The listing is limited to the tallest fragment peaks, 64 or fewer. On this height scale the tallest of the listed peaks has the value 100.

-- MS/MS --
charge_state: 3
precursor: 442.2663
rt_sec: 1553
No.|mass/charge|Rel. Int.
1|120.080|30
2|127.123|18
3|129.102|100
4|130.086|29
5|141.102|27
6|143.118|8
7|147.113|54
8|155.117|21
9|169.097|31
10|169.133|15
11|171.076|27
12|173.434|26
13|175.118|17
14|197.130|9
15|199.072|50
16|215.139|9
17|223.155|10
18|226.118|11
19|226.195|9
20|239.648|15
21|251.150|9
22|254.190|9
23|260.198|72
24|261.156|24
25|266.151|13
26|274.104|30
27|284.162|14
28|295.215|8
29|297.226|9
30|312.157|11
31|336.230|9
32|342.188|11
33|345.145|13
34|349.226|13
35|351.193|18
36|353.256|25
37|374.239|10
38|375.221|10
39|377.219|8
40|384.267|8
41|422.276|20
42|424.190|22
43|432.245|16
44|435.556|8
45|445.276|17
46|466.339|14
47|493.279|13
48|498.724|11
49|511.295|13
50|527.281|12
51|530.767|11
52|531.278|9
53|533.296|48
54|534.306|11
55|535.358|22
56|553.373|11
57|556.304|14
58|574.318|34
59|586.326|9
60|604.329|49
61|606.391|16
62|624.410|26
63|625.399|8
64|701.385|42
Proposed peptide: [Delta:H(2)C(2)]-KVVISAPATGDLK (90%)
Modified residues: an acetaldehyde adduct on the N-terminus; Theoretical neutral mass: 1323.7762 Da; Share of listed intensity explained: 56%; Backbone bonds with an ion: 12 of 12; Source protein: Glyceraldehyde-3-phosphate dehydrogenase (gap, D5RAR0); Protein positions: 116-128; Organism: Fusobacterium nucleatum
Identified fragments:
y1: 147.113
y2: 260.198
y3: 375.221
y4: 432.245
y5: 533.296
y6: 604.329
y7: 701.385
y7++: 351.193
b1: 155.117
b2: 254.190
b3: 353.256
b4: 466.339
b5: 553.373
b6: 624.410
y1-H2O: 129.102
y1-NH3: 130.086
y6-H2O: 586.326
y7-H2O++: 342.188
b3-NH3: 336.230
b5-H2O: 535.358
b6-H2O: 606.391
a1: 127.123
a2: 226.195
AP-CO internal: 141.102
AP internal: 169.097
TGD internal: 274.104

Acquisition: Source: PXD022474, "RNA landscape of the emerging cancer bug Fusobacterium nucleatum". Source organism: Fusobacterium nucleatum subsp. nucleatum ATCC 23726. The study maps the RNA landscape of Fusobacterium nucleatum and tests the regulatory sRNA FoxI by proteomics. Total protein or outer membrane fractions were analysed from bacteria carrying an empty vector, a FoxI overexpression plasmid, or a plasmid expressing the mutant FoxI-3C, with a gel region of interest analysed. Recorded for this sample: strain: ATCC 23726. Proteolytic enzyme: trypsin. Tandem mass spectra were obtained on Orbitrap Fusion by means of HCD fragmentation.